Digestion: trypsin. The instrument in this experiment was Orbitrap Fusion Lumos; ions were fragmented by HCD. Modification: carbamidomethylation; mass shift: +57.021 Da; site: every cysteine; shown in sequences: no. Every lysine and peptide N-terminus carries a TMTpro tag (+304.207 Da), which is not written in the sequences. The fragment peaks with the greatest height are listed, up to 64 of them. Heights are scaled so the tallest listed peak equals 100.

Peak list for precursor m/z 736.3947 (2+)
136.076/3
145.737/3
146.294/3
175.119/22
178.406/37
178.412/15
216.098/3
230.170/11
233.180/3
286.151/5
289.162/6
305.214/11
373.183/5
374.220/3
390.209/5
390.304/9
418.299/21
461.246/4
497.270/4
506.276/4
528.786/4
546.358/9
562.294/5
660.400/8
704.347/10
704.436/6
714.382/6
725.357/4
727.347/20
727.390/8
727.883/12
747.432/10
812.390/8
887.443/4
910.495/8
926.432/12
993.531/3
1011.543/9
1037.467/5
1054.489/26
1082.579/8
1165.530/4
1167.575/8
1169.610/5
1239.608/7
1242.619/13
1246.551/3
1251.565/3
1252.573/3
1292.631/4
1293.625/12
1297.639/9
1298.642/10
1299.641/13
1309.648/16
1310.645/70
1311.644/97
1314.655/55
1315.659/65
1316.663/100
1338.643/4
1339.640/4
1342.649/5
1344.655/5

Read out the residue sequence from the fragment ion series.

The neutral mass of the precursor (m/z 736.3947, 2+) is 1470.775 Da.

Series: y; read from: C-terminus; start: water plus a proton (19.018):
y1 175.119: +156.101 = R
y3 390.209: +215.090 = a gap that may be N + T, or Q + S (this step gives no order)
y4 461.246: +71.037 = A
y5 562.294: +101.048 = T
y6 725.357: +163.063 = Y
y7 812.390: +87.033 = S
y8 926.432: +114.042 = N
y9 1054.489: +128.057 = Q
Gap between the last y ion and the whole peptide (MH+): 417.29 = L/I with the terminal +304.21

b series read N-terminus first; origin at a proton (1.007):
b1 418.299: +417.292 = L/I with the terminal +304.21
b2 546.358: +128.059 = Q
b3 660.400: +114.042 = N
b4 747.432: +87.032 = S
b5 910.495: +163.063 = Y
b6 1011.543: +101.048 = T
b7 1082.579: +71.036 = A
b8 1169.610: +87.031 = S
From the final b ion to the full peptide (MH+, water subtracted): 284.16 = a gap that may be Q + R (this step gives no order)

Given the precursor mass, the b ion at 1169.610 and the y ion at 175.119 break bonds that are 128.06 apart: Q

It matches LQNSYTASQR, which is 1470.775 Da by calculation. The masses do not tell L from I, so that choice is not read from the ladders.

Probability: 0.99
Ion assignments: 136.076: immonium Y | 175.119: y(1)+ | 286.151: y(2)-NH3+ | 305.214: cleaved tag | 373.183: y(3)-NH3+ | 390.209: y(3)+ | 390.304: a(1)+ | 418.299: b(1)+ | 461.246: y(4)+ | 546.358: b(2)+ | 562.294: y(5)+ | 660.400: b(3)+ | 725.357: y(6)+ | 727.390: precursor-H2O++ | 727.883: precursor-NH3++ | 747.432: b(4)+ | 812.390: y(7)+ | 910.495: b(5)+ | 926.432: y(8)+ | 993.531: b(6)-H2O+ | 1011.543: b(6)+ | 1037.467: y(9)-NH3+ | 1054.489: y(9)+ | 1082.579: b(7)+ | 1169.610: b(8)+